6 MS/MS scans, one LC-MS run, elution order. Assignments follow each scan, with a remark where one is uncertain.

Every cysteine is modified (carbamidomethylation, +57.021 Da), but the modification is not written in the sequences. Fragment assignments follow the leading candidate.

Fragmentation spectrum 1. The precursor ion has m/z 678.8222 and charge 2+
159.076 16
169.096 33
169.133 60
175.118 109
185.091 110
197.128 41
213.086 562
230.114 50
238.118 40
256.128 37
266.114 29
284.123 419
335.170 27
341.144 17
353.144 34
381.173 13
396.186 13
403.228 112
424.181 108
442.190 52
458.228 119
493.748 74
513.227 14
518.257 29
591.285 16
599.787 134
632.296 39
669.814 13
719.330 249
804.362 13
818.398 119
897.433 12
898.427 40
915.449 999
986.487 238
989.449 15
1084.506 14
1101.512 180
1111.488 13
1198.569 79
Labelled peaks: 284.123 = y2 | 719.330 = b8 | 1101.512 = y10 | 599.787 = y11^2 | 1198.569 = y11 | 238.118 = b3-18 | 256.128 = b3 | 266.114 = y2-18 | 159.076 = b2 | 1084.506 = y10-17 | 669.814 = prec-18^2 | 897.433 = y8
Proposed sequence: GTPGFTTGKPEDK, carrying a sodium ion in place of a proton (+21.982 Da) at an undetermined site (0.35)

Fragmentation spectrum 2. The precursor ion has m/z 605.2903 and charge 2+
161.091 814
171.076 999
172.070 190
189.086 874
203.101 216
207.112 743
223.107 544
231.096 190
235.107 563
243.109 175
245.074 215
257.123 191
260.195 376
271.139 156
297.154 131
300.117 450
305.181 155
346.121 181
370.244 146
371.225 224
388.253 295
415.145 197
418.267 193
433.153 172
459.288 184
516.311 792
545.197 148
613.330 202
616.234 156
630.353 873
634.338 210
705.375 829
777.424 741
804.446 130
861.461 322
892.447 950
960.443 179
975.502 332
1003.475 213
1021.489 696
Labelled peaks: no assignments
Proposed sequence: no peptide assigned

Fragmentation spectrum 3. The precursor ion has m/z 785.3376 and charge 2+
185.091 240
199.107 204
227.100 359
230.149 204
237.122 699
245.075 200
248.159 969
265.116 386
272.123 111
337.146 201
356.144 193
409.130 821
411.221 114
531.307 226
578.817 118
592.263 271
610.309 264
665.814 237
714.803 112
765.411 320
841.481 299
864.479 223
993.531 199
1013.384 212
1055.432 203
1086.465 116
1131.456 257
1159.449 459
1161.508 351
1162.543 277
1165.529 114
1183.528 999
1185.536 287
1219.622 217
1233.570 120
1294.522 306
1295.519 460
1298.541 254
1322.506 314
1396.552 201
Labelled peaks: 1183.528 = y9 | 248.159 = y2 | 1295.519 = a11 isotope | 1159.449 = b10 | 1322.506 = b11 | 1294.522 = a11 | 592.263 = y9^2 | 1131.456 = a10 | 1298.541 = y10 | 230.149 = y2-18 | 1086.465 = y8 | 411.221 = y3 | 272.123 = b3
Proposed sequence: AAEDPEFETFYTK + a sodium ion in place of a proton (+21.982 Da) (site open) (0.40)

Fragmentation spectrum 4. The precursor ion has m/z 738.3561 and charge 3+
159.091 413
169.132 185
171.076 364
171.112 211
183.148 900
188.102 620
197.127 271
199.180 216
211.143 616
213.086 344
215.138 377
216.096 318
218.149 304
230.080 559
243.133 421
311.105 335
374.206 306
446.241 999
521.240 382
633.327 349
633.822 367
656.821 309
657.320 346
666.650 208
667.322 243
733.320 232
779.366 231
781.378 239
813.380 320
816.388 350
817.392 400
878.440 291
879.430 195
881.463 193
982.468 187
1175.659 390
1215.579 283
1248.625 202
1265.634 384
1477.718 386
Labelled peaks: 446.241 = y4 | 159.091 = immonium W | 1477.718 = y13 | 1265.634 = y11 | 521.240 = internal-PIYM(ox) | 633.327 = y11^2 | 374.206 = internal-PIY | 218.149 = y2 | 733.320 = internal-PIYM(ox)PD | 1248.625 = y11-17 | 881.463 = y8
Proposed sequence: N(deam)VPIYM(ox)PDPTWANHLPMAK as its M+1 isotope (0.60)

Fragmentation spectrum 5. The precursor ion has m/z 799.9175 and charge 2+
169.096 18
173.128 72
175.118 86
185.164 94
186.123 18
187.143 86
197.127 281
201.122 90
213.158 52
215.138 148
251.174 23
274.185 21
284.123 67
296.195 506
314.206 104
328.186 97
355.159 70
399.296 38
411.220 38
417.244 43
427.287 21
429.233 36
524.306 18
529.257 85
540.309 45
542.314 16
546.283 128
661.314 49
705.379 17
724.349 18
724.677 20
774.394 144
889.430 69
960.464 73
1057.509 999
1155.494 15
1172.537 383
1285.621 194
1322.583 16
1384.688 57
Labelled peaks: no assignments
Proposed sequence: no peptide assigned

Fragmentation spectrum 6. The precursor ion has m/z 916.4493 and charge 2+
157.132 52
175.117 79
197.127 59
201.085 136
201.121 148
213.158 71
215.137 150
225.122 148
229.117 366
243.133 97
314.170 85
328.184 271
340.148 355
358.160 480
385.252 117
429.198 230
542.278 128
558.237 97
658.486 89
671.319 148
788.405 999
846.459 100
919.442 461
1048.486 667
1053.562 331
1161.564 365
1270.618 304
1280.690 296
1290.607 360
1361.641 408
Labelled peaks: no assignments
Proposed sequence: unassigned

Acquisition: Protein digestion was performed with trypsin. Mass spectrometer used: Q Exactive.